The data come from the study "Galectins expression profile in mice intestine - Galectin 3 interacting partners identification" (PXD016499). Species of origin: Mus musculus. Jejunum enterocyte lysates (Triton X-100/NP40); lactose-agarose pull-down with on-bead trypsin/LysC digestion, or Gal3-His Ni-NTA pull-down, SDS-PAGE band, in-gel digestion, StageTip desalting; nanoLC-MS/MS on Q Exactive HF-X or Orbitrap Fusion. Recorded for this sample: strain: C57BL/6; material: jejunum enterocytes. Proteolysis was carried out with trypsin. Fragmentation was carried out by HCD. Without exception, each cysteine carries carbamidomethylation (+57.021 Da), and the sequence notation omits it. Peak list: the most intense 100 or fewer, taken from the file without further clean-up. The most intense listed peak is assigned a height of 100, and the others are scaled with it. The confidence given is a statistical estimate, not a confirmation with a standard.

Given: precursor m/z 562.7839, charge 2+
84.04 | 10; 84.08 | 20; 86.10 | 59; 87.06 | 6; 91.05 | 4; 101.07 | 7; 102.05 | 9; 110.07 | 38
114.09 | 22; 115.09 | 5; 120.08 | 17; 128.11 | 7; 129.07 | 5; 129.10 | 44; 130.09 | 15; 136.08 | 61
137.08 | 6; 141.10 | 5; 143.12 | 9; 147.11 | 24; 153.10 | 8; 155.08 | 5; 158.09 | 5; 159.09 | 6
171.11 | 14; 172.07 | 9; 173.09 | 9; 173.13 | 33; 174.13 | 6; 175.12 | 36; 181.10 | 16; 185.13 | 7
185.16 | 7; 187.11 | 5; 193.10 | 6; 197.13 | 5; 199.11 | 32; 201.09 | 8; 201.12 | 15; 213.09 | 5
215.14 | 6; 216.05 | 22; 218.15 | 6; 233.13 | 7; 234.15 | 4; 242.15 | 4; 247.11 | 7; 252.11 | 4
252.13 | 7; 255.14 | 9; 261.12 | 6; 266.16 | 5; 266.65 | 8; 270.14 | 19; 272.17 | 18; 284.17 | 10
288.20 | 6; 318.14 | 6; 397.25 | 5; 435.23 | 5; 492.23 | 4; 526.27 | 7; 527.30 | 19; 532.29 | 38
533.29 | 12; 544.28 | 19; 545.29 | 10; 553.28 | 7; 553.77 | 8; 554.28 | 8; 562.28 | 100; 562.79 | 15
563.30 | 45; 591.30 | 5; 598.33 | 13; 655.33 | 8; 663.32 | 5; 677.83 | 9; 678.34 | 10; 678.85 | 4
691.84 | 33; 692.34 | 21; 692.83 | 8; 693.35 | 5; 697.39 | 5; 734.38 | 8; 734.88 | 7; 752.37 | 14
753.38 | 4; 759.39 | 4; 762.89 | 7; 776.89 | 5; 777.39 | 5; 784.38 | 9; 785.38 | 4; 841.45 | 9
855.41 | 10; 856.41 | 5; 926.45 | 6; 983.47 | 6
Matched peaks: 147.11 y1, 284.17 y2, 397.25 y3, 655.33 y5, 784.38 y6, 855.41 y7, 926.45 y8, 983.47 y9, 492.23 y9^2, 199.11 b2, 270.14 b3, 129.10 y1-18, 130.09 y1-17, 266.16 y2-18, 181.10 b2-18, 252.13 b3-18, 114.09 a1, 171.11 a2, 242.15 a3, 553.77 precursor-18^2, 554.28 precursor-17^2, 84.04 Imm-E-18, 84.08 Imm-K-17, 86.10 Imm-L/I, 102.05 Imm-E, 110.07 Imm-H, 856.41 y7 iso1
Candidate: (+42.01)-VGAAEEELHK
Conf.: 0.70